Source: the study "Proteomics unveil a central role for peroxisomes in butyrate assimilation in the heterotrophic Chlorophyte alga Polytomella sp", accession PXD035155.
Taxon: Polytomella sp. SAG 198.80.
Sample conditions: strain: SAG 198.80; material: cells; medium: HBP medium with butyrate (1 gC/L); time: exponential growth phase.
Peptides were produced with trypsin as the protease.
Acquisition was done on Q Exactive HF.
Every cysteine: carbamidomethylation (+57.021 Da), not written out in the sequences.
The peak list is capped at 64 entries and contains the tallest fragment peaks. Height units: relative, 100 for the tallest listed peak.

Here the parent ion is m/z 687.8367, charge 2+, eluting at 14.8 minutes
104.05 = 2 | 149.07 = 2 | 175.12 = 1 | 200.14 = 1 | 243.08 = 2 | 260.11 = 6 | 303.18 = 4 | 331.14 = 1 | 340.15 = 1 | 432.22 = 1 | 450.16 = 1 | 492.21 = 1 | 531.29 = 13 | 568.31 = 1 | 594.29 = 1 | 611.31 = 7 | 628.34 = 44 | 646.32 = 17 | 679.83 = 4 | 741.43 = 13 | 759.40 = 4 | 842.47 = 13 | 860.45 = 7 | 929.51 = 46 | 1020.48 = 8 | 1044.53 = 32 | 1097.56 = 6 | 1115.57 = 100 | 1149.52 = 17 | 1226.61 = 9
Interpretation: MQADSTLPVEQR 99%
Elemental formula: C56H95N17O21S | Intensity explained: 82% | Backbone bonds with an ion: 10 of 11 | Source protein: Uncharacterized protein (PPAR00522_LOCUS8147, A0A6U0UXS4) | Observed mass: 1373.659 Da | Residues the ladder does not order: M1-Q2
Fragment assignments: imm(M) 104.05; y1 175.12; b2-NH3 243.08; b2 260.11; y2 303.18; b3 331.14; y3 432.22; y4 531.29; y5-NH3 611.31; y5 628.34; y6 741.43; y7 842.47; y8 929.51; y9 1044.53; y10-H2O 1097.56; y10 1115.57; y11-NH3 1226.61